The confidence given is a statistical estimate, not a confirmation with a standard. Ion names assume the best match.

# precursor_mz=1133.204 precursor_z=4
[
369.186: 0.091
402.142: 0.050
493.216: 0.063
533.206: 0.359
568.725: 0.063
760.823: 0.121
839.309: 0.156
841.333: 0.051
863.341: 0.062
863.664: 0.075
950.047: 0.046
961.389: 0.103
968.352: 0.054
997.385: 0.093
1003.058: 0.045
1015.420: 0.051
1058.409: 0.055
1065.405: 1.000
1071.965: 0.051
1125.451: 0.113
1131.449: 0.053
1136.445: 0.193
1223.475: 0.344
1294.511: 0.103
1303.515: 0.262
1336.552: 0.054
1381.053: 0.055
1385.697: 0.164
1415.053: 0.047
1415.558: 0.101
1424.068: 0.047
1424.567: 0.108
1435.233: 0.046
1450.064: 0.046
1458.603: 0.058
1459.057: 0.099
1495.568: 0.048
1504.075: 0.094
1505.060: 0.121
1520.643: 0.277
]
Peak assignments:
  493.216 y4+
  839.309 y7+ +GC[Carbamidomethyl]E
  968.352 y8+ +E
  1065.405 y9+ +P
  533.206 y9++
  1136.445 y10+ +A
  568.725 y10++
  1223.475 y11+ +S
  1336.552 y12+ +L
  1520.643 y14+ +PS
  760.823 y14++
  961.389 y18++
  1015.420 b16++
  402.142 int SC[Carbamidomethyl]PG
Rank 1: [Carbamyl]-PDFC[Carbamidomethyl]PFQC[Carbamidomethyl]PAHSHYELC[Carbamidomethyl]GDSC[Carbamidomethyl]PGSC[Carbamidomethyl]PSLSAPEGC[Carbamidomethyl]ESAC[Carbamidomethyl]R
ID confidence: probable
Mods: carbamylation on the N-terminus, carbamidomethylation on C4, carbamidomethylation on C8, carbamidomethylation on C17, carbamidomethylation on C21, carbamidomethylation on C25, carbamidomethylation on C34 and carbamidomethylation on C38; Formula: C184H269N55O66S7; Calculated monoisotopic mass: 4528.7429 Da; Matched intensity: 58%; Observed mass: 4528.787 Da

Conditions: Sample source (organism): Homo sapiens. Sample conditions: material: colon mucosal biopsy (sigmoid colon); clinical group: healthy; treatment: RNAlater; time: 0 min before stabilization; method: label-free nanoLC-MS/MS, Q Exactive Plus, positive HCD. Proteolysis was carried out with trypsin. The experiment used HCD for fragmentation.